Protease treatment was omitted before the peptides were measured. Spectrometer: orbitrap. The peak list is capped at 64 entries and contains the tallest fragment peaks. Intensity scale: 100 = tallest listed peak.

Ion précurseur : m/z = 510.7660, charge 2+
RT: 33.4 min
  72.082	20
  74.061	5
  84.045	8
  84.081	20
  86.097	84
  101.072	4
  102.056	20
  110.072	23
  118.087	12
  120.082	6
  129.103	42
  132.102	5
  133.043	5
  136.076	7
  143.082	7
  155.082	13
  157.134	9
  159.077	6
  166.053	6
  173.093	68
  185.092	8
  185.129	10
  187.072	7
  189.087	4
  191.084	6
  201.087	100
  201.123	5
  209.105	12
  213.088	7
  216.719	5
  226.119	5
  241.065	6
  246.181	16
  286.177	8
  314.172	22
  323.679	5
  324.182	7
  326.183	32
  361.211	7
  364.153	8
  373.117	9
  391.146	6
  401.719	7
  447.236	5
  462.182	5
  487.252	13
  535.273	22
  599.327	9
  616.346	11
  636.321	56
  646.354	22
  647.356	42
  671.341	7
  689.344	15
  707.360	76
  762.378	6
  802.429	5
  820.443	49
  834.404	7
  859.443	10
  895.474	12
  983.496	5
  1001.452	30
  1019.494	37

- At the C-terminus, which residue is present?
  The residue is valine (V).

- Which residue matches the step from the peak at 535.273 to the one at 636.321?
  The interval measures 101.048 and matches threonine (T), residue mass 101.048.

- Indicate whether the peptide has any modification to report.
  The answer is no.

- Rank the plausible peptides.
  AEIATSSDKV
Reliability: 0.99

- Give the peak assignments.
  imm V = 72.082, imm T = 74.061, imm E-H2O = 84.045, imm K-NH3 = 84.081, imm L/I = 86.097, imm E = 102.056, y1 = 118.087, internal IA-CO = 157.134, a2 = 173.093, internal IA = 185.129, internal TS = 189.087, b2 = 201.087, y2 = 246.181, a3 = 286.177, b3 = 314.172, y3 = 361.211, internal TSSD = 391.146, y8-H2O^2+ = 401.719, y5 = 535.273, y6 = 636.321, y7-H2O = 689.344, y7 = 707.360, y8-H2O = 802.429, y8 = 820.443

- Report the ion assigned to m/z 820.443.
  m/z 820.443 is assigned as y8, that is, the last 8 residues (IATSSDKV), charge 1+.